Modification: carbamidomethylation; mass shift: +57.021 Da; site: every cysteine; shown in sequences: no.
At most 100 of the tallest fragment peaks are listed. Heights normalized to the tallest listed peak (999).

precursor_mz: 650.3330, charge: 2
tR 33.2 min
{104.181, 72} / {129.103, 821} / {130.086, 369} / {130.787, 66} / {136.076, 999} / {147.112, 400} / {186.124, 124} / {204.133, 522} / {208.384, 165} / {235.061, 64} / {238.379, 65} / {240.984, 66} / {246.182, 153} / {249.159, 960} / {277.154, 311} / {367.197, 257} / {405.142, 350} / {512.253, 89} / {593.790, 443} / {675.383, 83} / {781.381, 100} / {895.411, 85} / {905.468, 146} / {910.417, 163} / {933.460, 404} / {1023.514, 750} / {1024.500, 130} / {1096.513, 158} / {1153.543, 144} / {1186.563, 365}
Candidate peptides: {"LYLEREEYGK": "99%"}
Formula: C59H90N14O19
Calculated mass: 1298.6507 Da
Intensity explained: 86%
Backbone bonds with an ion: 8 of 9
From protein: COP9 signalosome complex subunit 2 (COPS2, P61201)
Residues: 158-167
Taxon: Homo sapiens
Order taken from the database: none
Explained peaks: [(129.103, "y1-18"), (130.086, "y1-17"), (136.076, "imm(Y)"), (147.112, "y1"), (186.124, "y2-18"), (204.133, "y2"), (249.159, "a2"), (277.154, "b2"), (367.197, "y3"), (512.253, "y8^2+"), (593.790, "y9^2+"), (675.383, "b5"), (781.381, "y6"), (905.468, "a7"), (910.417, "y7"), (933.460, "b7"), (1023.514, "y8"), (1096.513, "b8"), (1153.543, "b9"), (1186.563, "y9")]

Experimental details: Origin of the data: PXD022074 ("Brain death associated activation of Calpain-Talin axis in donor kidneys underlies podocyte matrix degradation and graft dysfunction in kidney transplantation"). Species: Homo sapiens. The enzyme used for digestion was trypsin. Which instrument? Q Exactive HF.